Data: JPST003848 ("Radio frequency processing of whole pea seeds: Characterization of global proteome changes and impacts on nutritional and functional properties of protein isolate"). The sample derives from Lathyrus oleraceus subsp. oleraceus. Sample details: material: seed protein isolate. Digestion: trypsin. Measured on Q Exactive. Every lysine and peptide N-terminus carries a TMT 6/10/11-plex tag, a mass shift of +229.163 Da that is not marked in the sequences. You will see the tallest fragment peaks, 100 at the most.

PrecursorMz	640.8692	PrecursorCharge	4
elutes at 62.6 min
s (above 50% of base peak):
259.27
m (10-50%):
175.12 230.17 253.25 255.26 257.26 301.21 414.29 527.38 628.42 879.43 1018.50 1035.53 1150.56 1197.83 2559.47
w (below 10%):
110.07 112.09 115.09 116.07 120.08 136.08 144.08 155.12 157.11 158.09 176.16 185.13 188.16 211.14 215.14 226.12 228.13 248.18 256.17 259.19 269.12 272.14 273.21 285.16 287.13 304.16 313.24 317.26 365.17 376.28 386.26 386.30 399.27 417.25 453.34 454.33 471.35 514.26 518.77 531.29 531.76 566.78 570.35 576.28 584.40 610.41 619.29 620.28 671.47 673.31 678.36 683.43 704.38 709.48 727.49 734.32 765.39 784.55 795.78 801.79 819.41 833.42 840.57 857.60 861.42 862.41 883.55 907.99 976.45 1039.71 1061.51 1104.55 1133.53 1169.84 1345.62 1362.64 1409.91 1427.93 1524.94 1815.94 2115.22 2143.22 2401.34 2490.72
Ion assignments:
112.09 → imm(R-NH3)
120.08 → imm(F)
157.11 → y(1)-H2O
158.09 → y(1)-NH3
175.12 → y(1)
215.14 → internal LT
228.13 → internal NL
230.17 → intact tag
272.14 → internal DR
273.21 → a(1)
287.13 → y(2)-NH3
301.21 → b(1)
304.16 → y(2)
386.30 → a(2)
414.29 → b(2)
417.25 → y(3)
471.35 → internal LK
514.26 → y(4)-NH3
527.38 → b(3)
531.29 → y(4)
566.78 → y(9)-H2O 2+
570.35 → internal KPD
610.41 → b(4)-H2O
628.42 → b(4)
671.47 → internal TVLK
673.31 → y(11)-NH3 2+
678.36 → y(5)
683.43 → internal LKPD
709.48 → b(5)-H2O
727.49 → b(5)
765.39 → y(6)
840.57 → b(6)
861.42 → y(7)-H2O
862.41 → y(7)-NH3
879.43 → y(7)
907.99 → y(13)-H2O 2+
1018.50 → y(8)-NH3
1035.53 → y(8)
1133.53 → y(9)-NH3
1150.56 → y(9)
1169.84 → a(7)
1197.83 → b(7)
1345.62 → y(11)-NH3
1362.64 → y(11)
1409.91 → b(9)
1524.94 → b(10)
1815.94 → y(13)-NH3
2115.22 → a(15)
2143.22 → b(15)
2559.47 → precursor
Possible peptides:
#1 AILTVLKPDDRNSFNLER picked at isotope +1 | good
Modifications: only the fixed ones; Intensity explained: 62%; Bonds covered: 16 of 17